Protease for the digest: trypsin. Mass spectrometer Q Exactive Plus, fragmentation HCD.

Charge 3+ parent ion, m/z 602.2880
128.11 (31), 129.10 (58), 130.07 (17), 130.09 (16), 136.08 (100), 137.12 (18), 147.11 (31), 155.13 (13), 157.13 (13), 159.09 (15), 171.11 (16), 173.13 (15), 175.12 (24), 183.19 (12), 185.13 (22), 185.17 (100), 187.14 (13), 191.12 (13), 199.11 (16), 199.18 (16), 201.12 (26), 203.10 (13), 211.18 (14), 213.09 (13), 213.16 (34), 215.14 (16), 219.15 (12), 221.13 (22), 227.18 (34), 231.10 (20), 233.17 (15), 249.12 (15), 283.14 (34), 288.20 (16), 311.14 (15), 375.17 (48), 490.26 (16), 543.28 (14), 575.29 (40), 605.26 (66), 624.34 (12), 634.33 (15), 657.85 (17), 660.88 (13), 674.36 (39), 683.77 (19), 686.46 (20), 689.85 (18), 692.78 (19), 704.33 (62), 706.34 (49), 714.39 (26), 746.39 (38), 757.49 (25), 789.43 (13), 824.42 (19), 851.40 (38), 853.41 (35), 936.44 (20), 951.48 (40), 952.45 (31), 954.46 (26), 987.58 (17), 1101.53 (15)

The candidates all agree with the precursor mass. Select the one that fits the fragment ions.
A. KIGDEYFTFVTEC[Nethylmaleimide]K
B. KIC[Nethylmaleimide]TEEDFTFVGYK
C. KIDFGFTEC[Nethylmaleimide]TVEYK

Best fit: A
Matching the b and y ions to the spectrum gives 11 for A, 2 for B and 1 for C.

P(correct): 0.99
Annotation: y1-H2O = 129.10 | y1-NH3 = 130.09 | Imm-Y = 136.08 | y1 = 147.11 | b4-NH3++ = 199.11 | y2 = 375.17 | b5 = 543.28 | y4 = 605.26 | y5 = 704.33 | b6 = 706.34 | y6 = 851.40 | b7 = 853.41 | b8-H2O = 936.44 | y7 = 952.45 | b8 = 954.46 | b9 = 1101.53